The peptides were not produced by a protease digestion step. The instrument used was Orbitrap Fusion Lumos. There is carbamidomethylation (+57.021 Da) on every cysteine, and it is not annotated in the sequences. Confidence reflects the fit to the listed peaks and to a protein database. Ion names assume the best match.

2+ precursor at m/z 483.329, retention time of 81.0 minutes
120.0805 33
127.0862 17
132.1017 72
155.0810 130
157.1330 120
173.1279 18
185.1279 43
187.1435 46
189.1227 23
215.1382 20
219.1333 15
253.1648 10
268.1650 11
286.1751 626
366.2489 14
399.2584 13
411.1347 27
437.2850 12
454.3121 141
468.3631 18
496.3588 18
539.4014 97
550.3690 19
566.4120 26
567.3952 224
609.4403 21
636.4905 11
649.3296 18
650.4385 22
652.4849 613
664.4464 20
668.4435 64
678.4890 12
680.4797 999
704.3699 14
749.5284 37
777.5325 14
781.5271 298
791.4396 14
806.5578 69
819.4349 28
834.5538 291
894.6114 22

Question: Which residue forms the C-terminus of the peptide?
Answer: Leucine or isoleucine [L/I].

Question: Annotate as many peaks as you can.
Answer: 132.1017 (y1) | 189.1227 (y2) | 286.1751 (y3) | 399.2584 (y4) | 668.4435 (y6) | 781.5271 (y7) | 894.6114 (y8) | 185.1279 (b2) | 454.3121 (b4) | 567.3952 (b5) | 680.4797 (b6) | 777.5325 (b7) | 834.5538 (b8) | 268.1650 (y3-H2O) | 437.2850 (b4-NH3) | 550.3690 (b5-NH3) | 157.1330 (a2) | 539.4014 (a5) | 652.4849 (a6) | 806.5578 (a8) | 127.0862 (int. PG-CO) | 155.0810 (int. PG) | 496.3588 (int. LLRL)

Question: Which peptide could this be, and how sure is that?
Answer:
1. ALLRLLPGL (99%)

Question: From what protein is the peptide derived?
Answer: Negative elongation factor B (NELFB, Q8WX92, Homo sapiens), residues 440 to 448.

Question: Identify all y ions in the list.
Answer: y1, y2, y3, y4, y6, y7 and y8.

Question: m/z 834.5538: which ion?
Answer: m/z 834.5538 is identified as b8, representing the first 8 residues (ALLRLLPG), charge 1+.